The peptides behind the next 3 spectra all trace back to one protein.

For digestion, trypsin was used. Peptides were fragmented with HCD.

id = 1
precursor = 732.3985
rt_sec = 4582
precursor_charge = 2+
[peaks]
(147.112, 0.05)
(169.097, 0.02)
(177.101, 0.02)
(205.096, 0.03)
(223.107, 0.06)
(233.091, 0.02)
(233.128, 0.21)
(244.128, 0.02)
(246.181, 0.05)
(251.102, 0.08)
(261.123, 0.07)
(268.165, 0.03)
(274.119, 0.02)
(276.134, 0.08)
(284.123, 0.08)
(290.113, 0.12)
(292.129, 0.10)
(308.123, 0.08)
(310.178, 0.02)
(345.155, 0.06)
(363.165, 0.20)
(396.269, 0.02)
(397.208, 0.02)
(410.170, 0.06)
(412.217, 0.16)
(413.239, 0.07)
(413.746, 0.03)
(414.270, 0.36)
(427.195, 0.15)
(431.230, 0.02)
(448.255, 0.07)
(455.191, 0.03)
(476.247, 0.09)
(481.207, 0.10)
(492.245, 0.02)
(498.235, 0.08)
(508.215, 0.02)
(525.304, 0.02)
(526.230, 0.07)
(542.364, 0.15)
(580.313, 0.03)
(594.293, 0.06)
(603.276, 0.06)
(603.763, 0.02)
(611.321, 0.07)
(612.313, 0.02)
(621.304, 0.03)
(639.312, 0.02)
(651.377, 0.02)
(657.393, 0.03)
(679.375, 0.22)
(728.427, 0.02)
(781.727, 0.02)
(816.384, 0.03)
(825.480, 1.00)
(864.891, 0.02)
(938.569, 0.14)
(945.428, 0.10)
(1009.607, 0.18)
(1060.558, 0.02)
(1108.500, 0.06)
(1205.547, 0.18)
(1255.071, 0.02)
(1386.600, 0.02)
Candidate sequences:
1) YSGFALPADKPAVK (high)
Peak identities:
ion	m/z
y(1)	147.11
internal PA	169.10
internal GF-CO	177.10
internal GF	205.10
a(2)	223.11
b(2)-H2O	233.09
internal DK	244.13
y(2)	246.18
b(2)	251.10
internal PAV	268.17
internal SGF-H2O	274.12
internal GFA	276.13
internal PAD	284.12
b(3)-H2O	290.11
internal SGF	292.13
b(3)	308.12
internal SGFA	363.17
internal LPAD	397.21
internal PADK	412.22
y(8)++	413.24
y(4)	414.27
a(4)	427.20
b(4)	455.19
a(5)	498.24
b(5)-H2O	508.22
b(5)	526.23
y(5)	542.36
a(6)	611.32
b(6)-H2O	621.30
b(6)	639.31
y(6)	657.39
y(7)	728.43
y(8)	825.48
y(9)	938.57
y(10)	1009.61

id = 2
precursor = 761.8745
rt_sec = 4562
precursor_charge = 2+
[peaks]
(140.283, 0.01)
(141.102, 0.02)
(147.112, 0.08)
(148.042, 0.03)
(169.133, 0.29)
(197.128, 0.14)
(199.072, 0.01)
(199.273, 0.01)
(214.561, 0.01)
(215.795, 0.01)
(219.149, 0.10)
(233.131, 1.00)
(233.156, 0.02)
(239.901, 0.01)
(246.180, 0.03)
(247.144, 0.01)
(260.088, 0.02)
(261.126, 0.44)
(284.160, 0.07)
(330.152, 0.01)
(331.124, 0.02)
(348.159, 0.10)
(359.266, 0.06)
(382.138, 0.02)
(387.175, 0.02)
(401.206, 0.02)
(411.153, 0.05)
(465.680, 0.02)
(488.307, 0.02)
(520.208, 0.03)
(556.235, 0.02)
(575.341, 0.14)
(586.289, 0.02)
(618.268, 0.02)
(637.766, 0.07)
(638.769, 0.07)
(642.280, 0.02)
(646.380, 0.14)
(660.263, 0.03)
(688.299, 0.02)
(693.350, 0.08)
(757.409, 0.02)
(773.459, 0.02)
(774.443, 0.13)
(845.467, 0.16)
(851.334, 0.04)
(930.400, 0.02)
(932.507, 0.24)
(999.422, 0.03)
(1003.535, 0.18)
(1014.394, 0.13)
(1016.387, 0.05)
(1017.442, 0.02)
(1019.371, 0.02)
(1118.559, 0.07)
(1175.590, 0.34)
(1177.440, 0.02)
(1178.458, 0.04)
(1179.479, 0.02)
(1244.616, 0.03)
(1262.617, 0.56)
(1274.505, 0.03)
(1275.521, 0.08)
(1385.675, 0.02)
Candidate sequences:
1) M(ox)LSGDASAQASELVK (high)
Peak identities:
ion	m/z
y(1)	147.11
b(2)-CH4SO	197.13
a(2)	233.13
y(2)	246.18
internal SGD	260.09
b(2)	261.13
b(3)-CH4SO	284.16
b(3)-H2O	330.15
internal SGDA	331.12
b(3)	348.16
y(3)	359.27
b(4)-H2O	387.18
internal ASEL	401.21
y(4)	488.31
b(5)	520.21
y(5)	575.34
y(6)	646.38
b(7)-H2O	660.26
y(7)-NH3	757.41
y(7)	774.44
y(8)	845.47
b(10)-H2O	930.40
y(9)	932.51
y(10)	1003.54
b(11)-H2O	1017.44
y(11)	1118.56
y(12)	1175.59
y(13)-H2O	1244.62
y(13)	1262.62

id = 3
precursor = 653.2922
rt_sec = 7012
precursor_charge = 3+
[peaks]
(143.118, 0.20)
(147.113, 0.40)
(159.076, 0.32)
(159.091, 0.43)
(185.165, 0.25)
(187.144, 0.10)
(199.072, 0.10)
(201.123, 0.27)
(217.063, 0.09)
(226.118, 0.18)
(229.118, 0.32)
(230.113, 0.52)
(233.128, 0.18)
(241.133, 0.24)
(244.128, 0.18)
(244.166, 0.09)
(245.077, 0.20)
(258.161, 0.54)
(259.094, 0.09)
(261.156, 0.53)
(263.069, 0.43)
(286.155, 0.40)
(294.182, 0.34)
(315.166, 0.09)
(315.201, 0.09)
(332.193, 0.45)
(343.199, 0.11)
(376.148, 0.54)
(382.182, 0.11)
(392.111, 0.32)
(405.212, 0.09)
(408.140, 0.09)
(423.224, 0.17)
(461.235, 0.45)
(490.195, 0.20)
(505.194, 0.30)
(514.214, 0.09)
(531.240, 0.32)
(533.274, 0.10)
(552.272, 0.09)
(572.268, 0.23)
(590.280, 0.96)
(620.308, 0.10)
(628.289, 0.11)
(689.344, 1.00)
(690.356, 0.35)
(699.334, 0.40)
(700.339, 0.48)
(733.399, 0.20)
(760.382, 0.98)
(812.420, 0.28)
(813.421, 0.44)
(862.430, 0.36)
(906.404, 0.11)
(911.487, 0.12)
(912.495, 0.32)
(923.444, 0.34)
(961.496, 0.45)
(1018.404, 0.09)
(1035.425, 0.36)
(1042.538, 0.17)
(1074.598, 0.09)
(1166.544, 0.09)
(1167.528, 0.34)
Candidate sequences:
1) WVMNPYDEYAVEEANK (high)
Peak identities:
ion	m/z
y(1)	147.11
W immonium	159.09
internal VE-CO	201.12
internal VE	229.12
y(2)-NH3	244.13
internal DE	245.08
a(2)	258.16
internal EE	259.09
y(2)	261.16
b(2)	286.16
y(3)-NH3	315.17
y(3)	332.19
internal PYD	376.15
internal YDE	408.14
y(4)	461.24
internal NPYD	490.20
internal PYDE	505.19
b(4)-NH3	514.21
b(4)	531.24
y(5)-H2O	572.27
y(5)	590.28
b(5)	628.29
y(6)	689.34
y(7)	760.38
y(8)	923.44
b(8)-NH3	1018.40
b(8)	1035.43
y(10)	1167.53
Likely co-fragmented peptide: M(ox)DEVIFEEFK/2 at m/z 651.80, with b(2) 263.07, y(2) 294.18, b(3) 392.11, y(3) 423.22, y(5) 699.33, y(6) 812.42, y(7) 911.49

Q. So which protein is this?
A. Electron transfer flavoprotein subunit beta (B9G79_00050, A0A1Z3N3K9, Bdellovibrio bacteriovorus).

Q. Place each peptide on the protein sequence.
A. WVMNPYDEYAVEEANK (33-48), YSGFALPADKPAVK (220-233), MLSGDASAQASELVK (234-248).

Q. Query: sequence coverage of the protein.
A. The protein has 257 residues and they cover 45 of them (18%).